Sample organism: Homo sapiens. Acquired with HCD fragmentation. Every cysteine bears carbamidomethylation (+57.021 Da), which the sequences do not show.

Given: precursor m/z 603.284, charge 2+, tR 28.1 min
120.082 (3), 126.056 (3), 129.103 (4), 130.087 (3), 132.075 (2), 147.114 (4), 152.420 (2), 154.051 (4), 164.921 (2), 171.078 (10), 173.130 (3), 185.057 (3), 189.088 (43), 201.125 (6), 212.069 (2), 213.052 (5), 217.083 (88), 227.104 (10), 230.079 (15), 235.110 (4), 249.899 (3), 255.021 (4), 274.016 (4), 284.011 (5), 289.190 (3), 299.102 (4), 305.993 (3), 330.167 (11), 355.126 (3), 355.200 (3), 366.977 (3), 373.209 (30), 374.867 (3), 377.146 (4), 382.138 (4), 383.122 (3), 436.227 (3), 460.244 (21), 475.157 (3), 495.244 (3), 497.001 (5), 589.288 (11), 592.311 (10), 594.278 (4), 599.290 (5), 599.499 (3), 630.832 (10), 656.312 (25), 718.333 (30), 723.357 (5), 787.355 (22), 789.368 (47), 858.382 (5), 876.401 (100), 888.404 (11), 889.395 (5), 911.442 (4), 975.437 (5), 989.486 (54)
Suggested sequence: SELSAEESPEK (confidence 99%)
PTMs: none | Formula: C49H80N12O23 | Monoisotopic mass: 1204.5459 Da | Matched intensity: 69% | Observed mass: 1204.553 Da
Fragment assignments: 129.10 (y1-H2O) | 130.09 (y1-NH3) | 147.11 (y1) | 173.13 (internal LS-CO) | 189.09 (a2) | 201.13 (internal LS) | 217.08 (b2) | 227.10 (internal PE) | 330.17 (b3) | 355.20 (y3-H2O) | 373.21 (y3) | 460.24 (y4) | 495.24 (y9^2+) | 589.29 (y5) | 594.28 (parent-H2O^2+) | 718.33 (y6) | 789.37 (y7) | 858.38 (y8-H2O) | 876.40 (y8) | 989.49 (y9)